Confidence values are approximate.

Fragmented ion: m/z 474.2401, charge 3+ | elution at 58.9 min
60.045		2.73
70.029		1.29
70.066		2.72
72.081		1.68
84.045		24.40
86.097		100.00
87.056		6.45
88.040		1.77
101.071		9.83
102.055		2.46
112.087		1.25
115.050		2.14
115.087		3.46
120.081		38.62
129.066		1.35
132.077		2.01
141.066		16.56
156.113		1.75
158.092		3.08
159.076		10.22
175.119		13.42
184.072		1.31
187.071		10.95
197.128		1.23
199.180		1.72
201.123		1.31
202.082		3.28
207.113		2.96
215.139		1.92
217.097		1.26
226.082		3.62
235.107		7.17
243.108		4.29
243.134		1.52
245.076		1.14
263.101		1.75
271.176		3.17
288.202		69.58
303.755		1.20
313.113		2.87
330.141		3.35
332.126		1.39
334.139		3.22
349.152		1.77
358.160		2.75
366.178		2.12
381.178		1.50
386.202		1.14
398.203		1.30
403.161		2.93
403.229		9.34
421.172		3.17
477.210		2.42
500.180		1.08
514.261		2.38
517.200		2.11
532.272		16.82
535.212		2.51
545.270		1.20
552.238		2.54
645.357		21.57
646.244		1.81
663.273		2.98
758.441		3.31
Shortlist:
#1 ADFSNQLLEDLR: 0.99
PTMs: none
Calculated mass: 1419.6994 Da
Error: -0.7 ppm
Backbone bonds with an ion: 10 of 11
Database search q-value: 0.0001
Protein match: Small ribosomal subunit protein uS3 (rpsC, A0A3F3H220)
Protein's organism: Fructobacillus tropaeoli
Measured neutral mass: 1419.698 Da
Ion assignments: 60.045 = S immonium, 84.045 = E-H2O immonium, 86.097 = L/I immonium, 87.056 = N immonium, 88.040 = D immonium, 101.071 = Q immonium, 102.055 = E immonium, 112.087 = R-NH3 immonium, 120.081 = F immonium, 158.092 = y1-NH3, 159.076 = a2, 175.119 = y1, 184.072 = internal SN-H2O, 187.071 = b2, 202.082 = internal SN, 207.113 = internal FS-CO, 215.139 = internal LE-CO, 217.097 = internal FS-H2O, 235.107 = internal FS, 243.108 = internal NQ, 243.134 = internal LE, 245.076 = internal ED, 263.101 = internal DF, 271.176 = y2-NH3, 288.202 = y2, 330.141 = internal SNQ, 334.139 = b3, 349.152 = internal FSN, 358.160 = internal LED, 386.202 = y3-NH3, 403.161 = b4-H2O, 403.229 = y3, 421.172 = b4, 477.210 = internal FSNQ, 514.261 = y4-H2O, 517.200 = b5-H2O, 532.272 = y4, 535.212 = b5, 645.357 = y5, 646.244 = b6-NH3, 663.273 = b6, 758.441 = y6

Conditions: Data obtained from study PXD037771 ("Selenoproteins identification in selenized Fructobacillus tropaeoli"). Sample organism: Fructobacillus tropaeoli. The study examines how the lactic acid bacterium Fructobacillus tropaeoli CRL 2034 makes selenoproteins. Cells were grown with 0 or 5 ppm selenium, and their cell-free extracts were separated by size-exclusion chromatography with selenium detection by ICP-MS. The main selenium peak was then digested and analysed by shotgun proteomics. Recorded for this sample: strain: CRL 2034; material: cell-free extract; medium: MRSf; time: 24 h growth; extract: size-exclusion chromatography selenium peak fraction, trypsin digest. Protease used: trypsin. Run on Q Exactive HF, fragmented with HCD.